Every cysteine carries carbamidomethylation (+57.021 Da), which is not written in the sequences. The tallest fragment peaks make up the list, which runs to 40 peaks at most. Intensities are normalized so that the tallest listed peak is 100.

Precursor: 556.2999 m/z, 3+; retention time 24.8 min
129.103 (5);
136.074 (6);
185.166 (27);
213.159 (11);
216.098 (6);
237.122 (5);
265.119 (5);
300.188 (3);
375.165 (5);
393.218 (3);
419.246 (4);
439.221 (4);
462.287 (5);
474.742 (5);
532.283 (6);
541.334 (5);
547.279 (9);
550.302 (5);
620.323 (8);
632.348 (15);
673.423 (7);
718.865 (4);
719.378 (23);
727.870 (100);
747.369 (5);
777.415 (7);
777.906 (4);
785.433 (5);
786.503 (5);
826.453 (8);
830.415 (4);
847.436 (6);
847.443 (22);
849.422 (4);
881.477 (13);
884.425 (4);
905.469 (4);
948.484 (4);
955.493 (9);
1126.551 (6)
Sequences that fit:
1) LVSQLLEHSQGQTAR	0.99
PTMs: none
Calculated mass: 1665.8798 Da
Share of listed intensity explained: 51%
Bond coverage: 8 of 14
Neutral mass: 1665.878 Da
Order taken from the database: L6-E7, S9-Q10, G11-R15
Peak annotations: a2 185.166, b2 213.159, int. SQ 216.098, b3 300.188, y5 532.283, b5 541.334, precursor-18^3 550.302, y11^2 620.323, y13-18^2 718.865, y13^2 727.870, y7 747.369, y14^2 777.415, y8 884.425, y10 1126.551

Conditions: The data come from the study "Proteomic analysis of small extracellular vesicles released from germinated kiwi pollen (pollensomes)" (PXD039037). The sample analysed here came from Actinidia chinensis. EVs pelleted by ultracentrifugation (100000 g) from germination medium, lysed in RIPA, S-trap trypsin digestion, RP-HPLC (C18 microflow) on TripleTOF 6600+, data-dependent acquisition (Top 30). Sample conditions: material: extracellular vesicles from pollen; treatment: germinated pollen; medium: germination medium (10% sucrose, boric acid, calcium nitrate). Proteolysis: trypsin. The measurements were made on TripleTOF 6600.